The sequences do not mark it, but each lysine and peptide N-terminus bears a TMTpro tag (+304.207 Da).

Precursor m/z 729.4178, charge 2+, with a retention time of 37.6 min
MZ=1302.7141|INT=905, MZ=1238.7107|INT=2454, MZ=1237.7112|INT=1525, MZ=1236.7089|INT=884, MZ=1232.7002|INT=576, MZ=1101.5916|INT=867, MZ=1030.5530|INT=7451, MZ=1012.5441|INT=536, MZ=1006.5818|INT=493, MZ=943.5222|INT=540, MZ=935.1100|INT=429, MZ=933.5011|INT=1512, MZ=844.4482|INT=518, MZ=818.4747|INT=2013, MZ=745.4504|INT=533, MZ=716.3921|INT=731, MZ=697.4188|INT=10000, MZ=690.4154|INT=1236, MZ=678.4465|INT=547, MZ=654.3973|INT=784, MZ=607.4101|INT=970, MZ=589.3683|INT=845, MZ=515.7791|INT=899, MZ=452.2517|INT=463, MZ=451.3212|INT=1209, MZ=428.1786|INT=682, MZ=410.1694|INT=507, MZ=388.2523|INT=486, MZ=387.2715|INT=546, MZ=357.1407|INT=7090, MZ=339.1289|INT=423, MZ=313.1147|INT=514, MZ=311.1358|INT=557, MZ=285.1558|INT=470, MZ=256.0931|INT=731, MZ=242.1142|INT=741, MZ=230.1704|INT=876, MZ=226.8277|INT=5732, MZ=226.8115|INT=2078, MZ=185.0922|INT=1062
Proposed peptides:
1) M[Oxidation]AEQAGVK (90%)
Molecular formula: C50[13C]14H110N12[15N]4O19S | Precursor error: +0.4 ppm | Intensity explained: 25% | Bonds covered: 4 of 7 | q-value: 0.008 | Precursor neutral mass: 1456.821 Da
Peak labels: 451.3212 y1, 452.2517 b1, 607.4101 y3, 678.4465 y4, 697.4188 p-CH4SO++, 716.3921 b4-CH4SO, 844.4482 b6-CH4SO, 943.5222 b7-CH4SO, 1006.5818 y7

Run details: The proteins were cleaved with trypsin. Which instrument? Orbitrap Fusion Lumos.